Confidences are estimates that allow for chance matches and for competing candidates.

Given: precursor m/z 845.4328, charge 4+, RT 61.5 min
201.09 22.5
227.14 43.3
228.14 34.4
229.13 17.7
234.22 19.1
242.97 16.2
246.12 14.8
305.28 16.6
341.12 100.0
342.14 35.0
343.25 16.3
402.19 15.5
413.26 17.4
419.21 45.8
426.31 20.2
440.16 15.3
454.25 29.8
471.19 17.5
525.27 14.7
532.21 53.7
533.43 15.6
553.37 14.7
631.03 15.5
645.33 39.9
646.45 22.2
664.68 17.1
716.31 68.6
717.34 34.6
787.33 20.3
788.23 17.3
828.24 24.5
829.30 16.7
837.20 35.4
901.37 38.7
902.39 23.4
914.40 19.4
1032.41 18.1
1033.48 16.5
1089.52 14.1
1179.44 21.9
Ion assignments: b3 341.12; y7 716.31; y5 532.21; y4 419.21; b2 227.14; y6 645.33; y9 901.37; b8 837.20; y7 iso1 717.34; b4 454.25; y9 iso1 902.39; y6 iso1 646.45; y8 787.33; a4 426.31; y2 234.22; y10 1032.41; y3 305.28; y4-NH3 402.19; b5 553.37; a5 525.27; y30+++ 1089.52
ID: IINIVGNLWKEPGANM(+15.99)FTNSMMNAALINASK (about even); alternatively IINIVGNLWKEPGANMFTNSM(+15.99)MNAALINASK (about even); alternatively IINIVGNLWKEPGANMFTNSMM(+15.99)NAALINASK (less likely)
From protein: NADPH-dependent reductase BacG (bacG, P39644)
Location: 136-166
Neutral mass: 3377.702 Da

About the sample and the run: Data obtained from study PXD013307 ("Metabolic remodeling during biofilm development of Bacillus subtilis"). Species: Bacillus subtilis subsp. subtilis NCIB 3610 = ATCC 6051 = DSM 10. The sample: strain: NCIB 3610; material: pellicle biofilm cells; time: 28 h. The digesting enzyme was trypsin. Tandem mass spectra were obtained by HCD. The fragment scans are low resolution (about ±0.5 m/z).